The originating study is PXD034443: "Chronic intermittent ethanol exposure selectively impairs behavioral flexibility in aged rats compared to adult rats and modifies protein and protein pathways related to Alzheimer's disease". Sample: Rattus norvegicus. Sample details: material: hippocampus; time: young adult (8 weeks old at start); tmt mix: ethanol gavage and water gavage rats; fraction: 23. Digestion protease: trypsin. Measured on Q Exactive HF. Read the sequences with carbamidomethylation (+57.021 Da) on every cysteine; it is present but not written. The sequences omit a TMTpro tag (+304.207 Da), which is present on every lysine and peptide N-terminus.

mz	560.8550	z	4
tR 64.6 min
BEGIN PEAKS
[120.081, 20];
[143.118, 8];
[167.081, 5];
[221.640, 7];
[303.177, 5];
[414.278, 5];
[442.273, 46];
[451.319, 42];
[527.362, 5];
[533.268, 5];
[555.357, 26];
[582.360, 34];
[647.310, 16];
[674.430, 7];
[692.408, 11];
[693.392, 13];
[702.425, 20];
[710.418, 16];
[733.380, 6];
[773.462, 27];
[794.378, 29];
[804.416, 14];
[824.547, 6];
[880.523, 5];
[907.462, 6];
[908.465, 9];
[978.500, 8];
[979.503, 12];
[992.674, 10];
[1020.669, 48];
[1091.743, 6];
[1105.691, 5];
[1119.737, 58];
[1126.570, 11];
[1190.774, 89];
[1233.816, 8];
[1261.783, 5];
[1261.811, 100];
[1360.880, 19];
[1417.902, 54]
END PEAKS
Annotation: 451.319 y1; 582.360 y2; 692.408 y3-H2O; 693.392 y3-NH3; 710.418 y3; 824.547 b2; 880.523 y5; 992.674 a4; 1020.669 b4; 1091.743 a5; 1119.737 b5; 1190.774 b6; 1233.816 a7; 1261.811 b7; 1360.880 b8; 1417.902 b9
Shortlist:
- KSPVVAAVGIQMK [99%]
PTMs: only the fixed ones; Molecular formula: C83[13C]21H181N19[15N]6O25S; Calculated mass: 2239.3908 Da; Precursor error: +0.1 ppm; Share of listed intensity explained: 63%; Bond coverage: 10 of 12; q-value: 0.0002
Likely also present: HIFALFNTEQR (3+), giving 303.177 y2; 533.268 y4; 555.357 b2; 647.310 y5; 702.425 b3; 773.462 b4; 794.378 y6; 907.462 y7; 978.500 y8